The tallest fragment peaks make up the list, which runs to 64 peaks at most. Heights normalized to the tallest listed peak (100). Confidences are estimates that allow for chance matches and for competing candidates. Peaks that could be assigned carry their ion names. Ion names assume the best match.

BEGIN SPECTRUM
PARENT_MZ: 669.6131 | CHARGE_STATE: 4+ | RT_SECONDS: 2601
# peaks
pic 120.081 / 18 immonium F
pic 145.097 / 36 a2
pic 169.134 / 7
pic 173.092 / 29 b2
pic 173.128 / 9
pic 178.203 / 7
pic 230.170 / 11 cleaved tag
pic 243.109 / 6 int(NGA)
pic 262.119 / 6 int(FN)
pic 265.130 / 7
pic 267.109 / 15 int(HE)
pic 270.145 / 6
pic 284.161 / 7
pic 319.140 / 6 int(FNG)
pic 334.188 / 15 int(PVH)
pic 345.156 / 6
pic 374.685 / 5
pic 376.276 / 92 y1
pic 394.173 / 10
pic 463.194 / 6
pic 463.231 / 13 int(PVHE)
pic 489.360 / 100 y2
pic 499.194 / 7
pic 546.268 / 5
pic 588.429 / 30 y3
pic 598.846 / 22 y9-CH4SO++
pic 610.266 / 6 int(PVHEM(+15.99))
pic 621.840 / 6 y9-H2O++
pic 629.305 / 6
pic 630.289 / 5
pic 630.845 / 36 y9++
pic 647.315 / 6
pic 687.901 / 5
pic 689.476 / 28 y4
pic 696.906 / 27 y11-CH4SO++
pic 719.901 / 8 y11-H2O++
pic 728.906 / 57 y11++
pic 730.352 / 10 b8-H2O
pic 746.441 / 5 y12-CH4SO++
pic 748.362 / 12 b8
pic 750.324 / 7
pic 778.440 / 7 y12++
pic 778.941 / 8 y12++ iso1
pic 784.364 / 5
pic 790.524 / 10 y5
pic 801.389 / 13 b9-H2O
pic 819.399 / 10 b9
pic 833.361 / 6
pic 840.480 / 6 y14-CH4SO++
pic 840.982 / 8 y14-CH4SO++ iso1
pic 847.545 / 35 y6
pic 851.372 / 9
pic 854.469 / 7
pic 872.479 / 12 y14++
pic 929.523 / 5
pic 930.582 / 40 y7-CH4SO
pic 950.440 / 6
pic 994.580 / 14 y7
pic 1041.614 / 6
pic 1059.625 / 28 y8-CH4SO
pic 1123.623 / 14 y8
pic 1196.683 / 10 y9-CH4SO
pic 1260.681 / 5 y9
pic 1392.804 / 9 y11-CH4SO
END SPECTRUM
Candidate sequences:
1. TAIGSFNGALSTVPVHEM(+15.99)GTTVIK(+229.16) (almost certain, 99%)
Mods: oxidation on M18 and a TMT 6/10/11-plex tag on K24; Chemical formula: C115[13C]4H196N29[15N]O37S; Calculated mass: 2674.4203 Da; Mass error: +1.1 ppm; Bond coverage: 15 of 23; Observed mass: 2674.423 Da; Order not fixed by the main ion series: T1-A2, I3-G8, S11-T12, P14-V15

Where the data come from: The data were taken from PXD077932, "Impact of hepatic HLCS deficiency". Sample origin: Mus musculus. Conditions of this sample: run type: fraction series; material: liver; genotype: Hlcs floxed; time: 24 h fasted; tmt mix: eGFP-injected control and iCre-injected Hlcs liver knockout; fraction: 1. Proteolysis was carried out with trypsin. The mass spectrometer used was Orbitrap Fusion Lumos, with HCD as the fragmentation method.